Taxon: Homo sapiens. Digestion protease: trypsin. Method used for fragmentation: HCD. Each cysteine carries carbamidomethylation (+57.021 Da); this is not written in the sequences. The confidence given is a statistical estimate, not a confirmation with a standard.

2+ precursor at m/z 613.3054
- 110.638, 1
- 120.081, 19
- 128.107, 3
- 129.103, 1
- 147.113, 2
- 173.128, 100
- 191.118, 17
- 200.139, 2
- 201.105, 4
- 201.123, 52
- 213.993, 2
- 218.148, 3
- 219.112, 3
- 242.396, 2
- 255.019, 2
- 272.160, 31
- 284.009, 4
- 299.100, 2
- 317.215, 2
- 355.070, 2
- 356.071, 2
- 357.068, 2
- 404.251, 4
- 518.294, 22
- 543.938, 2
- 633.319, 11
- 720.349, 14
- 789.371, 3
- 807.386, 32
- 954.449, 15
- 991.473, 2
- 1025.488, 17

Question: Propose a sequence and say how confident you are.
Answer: SIAFSSN[+0.9840]NSVAK
How sure: fairly high
Also possible: SIAFSSNN[+0.9840]SVAK, very low
The site of the modification is ambiguous.

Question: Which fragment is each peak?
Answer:
  147.113 y1 +K
  218.148 y2 +A
  317.215 y3 +V
  404.251 y4 +S
  518.294 y5 +N
  633.319 y6 +N[+0.9840]
  720.349 y7 +S
  807.386 y8 +S
  954.449 y9 +F
  1025.488 y10 +A
  201.123 b2 +SI
  272.160 b3 +A
  129.103 y1-H2O
  200.139 y2-H2O
  789.371 y8-H2O
  173.128 a2
  191.118 internal-AF-CO
  219.112 internal-AF
  120.081 F immonium

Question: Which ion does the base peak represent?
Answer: The signal at m/z 173.128 corresponds to a2, namely the first 2 residues (SI), charge 1+, minus CO.

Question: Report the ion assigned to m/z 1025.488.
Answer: The m/z 1025.488 peak is y10, meaning the last 10 residues (AFSSNNSVAK), charge 1+.

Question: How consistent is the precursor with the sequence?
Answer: Taking 613.3066 as the calculated m/z, the error equals -1.9 ppm.

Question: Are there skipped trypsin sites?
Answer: Count: 0.